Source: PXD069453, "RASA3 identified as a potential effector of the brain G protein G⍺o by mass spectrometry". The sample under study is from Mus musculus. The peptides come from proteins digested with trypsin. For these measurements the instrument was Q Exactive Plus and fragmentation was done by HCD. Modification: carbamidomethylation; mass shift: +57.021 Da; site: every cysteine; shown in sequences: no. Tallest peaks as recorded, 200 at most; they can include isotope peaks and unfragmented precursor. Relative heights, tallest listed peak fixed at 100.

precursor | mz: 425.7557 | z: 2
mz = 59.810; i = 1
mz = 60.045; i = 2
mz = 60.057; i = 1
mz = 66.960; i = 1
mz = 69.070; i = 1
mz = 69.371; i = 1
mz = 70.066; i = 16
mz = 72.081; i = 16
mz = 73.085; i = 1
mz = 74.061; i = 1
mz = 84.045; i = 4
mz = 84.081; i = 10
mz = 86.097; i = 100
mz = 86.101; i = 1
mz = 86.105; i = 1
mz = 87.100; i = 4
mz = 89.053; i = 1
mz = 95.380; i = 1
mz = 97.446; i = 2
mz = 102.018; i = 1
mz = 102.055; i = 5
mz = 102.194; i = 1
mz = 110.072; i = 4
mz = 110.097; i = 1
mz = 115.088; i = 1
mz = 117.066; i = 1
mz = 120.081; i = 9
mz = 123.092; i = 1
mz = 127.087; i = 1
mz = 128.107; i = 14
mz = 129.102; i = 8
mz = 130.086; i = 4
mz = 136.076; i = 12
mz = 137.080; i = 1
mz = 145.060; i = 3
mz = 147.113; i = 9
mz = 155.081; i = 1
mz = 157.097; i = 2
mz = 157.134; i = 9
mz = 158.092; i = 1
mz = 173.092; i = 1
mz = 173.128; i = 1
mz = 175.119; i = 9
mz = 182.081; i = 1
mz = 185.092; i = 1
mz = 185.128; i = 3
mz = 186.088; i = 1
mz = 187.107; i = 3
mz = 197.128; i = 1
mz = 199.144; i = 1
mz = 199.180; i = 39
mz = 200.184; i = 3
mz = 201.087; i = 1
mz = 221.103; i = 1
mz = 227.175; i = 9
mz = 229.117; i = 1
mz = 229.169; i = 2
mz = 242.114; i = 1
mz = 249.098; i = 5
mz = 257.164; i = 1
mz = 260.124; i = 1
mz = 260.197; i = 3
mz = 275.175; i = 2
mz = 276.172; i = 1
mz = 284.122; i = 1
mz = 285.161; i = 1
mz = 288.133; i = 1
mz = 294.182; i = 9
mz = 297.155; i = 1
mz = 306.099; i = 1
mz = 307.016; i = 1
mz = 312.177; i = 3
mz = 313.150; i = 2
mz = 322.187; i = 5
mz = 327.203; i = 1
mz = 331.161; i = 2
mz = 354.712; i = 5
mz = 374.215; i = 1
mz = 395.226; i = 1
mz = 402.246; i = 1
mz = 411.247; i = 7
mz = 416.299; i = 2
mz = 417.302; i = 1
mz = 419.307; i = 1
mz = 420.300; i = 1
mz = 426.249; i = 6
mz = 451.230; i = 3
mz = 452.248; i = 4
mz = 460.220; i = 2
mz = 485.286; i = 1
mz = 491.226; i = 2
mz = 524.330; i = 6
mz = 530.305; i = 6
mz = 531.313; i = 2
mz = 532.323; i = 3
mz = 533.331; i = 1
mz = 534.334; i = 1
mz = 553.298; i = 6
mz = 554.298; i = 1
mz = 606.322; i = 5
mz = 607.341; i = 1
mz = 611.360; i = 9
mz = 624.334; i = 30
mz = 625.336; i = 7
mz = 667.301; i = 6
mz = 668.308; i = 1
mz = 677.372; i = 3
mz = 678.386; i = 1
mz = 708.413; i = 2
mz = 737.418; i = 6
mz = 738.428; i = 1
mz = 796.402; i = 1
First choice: LLATGTFK
Conf.: 99%
Modifications: none
Molecular formula: C40H67N9O11
Monoisotopic mass: 849.4960 Da
Matched intensity: 57%
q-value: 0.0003
Source protein: Period circadian protein homolog 1 (Per1, O35973)
Location: 577-584
Residues whose order the peaks leave open: none
Matched peaks:
ion	m/z
Imm-T	74.061
Imm-K-NH3	84.081
Imm-L/I	86.097
Imm-L/I isotope	87.100
Imm-F	120.081
y1-H2O	129.102
y1-NH3	130.086
y1	147.113
AT-H2O internal	155.081
LA-CO internal	157.134
AT internal	173.092
LA internal	185.128
a2	199.180
a2 isotope	200.184
b2	227.175
TGT-H2O internal	242.114
TGT internal	260.124
y2-H2O	276.172
y2	294.182
ATGT internal	331.161
y3	395.226
y4	452.248
y5	553.298
y5 isotope	554.298
y6-H2O	606.322
y6	624.334
y6 isotope	625.336
y7	737.418
y7 isotope	738.428